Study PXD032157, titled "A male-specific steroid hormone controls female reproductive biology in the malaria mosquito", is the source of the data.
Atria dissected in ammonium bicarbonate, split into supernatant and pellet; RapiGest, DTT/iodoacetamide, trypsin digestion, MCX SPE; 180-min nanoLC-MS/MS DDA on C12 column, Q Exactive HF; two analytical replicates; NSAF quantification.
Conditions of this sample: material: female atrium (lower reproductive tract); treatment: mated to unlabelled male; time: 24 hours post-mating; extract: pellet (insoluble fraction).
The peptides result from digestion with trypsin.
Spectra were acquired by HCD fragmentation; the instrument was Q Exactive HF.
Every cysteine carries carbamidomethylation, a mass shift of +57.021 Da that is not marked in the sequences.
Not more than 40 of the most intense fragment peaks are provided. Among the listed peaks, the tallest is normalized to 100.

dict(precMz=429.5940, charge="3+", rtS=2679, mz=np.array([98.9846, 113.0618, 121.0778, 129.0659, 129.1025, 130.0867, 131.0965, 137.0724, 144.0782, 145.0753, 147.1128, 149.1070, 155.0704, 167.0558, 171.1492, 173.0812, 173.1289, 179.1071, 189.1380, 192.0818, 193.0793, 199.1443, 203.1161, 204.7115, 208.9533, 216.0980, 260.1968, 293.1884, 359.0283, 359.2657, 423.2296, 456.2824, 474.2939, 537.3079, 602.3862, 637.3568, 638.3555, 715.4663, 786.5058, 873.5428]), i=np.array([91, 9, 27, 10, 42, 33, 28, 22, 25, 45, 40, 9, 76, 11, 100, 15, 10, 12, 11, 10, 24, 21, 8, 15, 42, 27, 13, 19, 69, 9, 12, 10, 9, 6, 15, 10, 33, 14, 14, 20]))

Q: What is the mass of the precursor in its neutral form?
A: Using (m/z − 1.00728) × 3, the mass is 1285.760 Da.

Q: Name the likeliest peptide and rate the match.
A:
1) VVTNSAIKDVLK | 0.99

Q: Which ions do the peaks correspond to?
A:
mz,ion
171.1492,a2+
129.1025,y1-H2O+
147.1128,y1+
130.0867,y1-NH3+
199.1443,b2+
873.5428,y8+
602.3862,y5+
715.4663,y6+
786.5058,y7+
260.1968,y2+
456.2824,y4-H2O+
359.2657,y3+
474.2939,y4+

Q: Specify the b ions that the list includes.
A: b2.

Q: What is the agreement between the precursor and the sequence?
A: Theory gives m/z 429.5941; the error is then -0.3 ppm.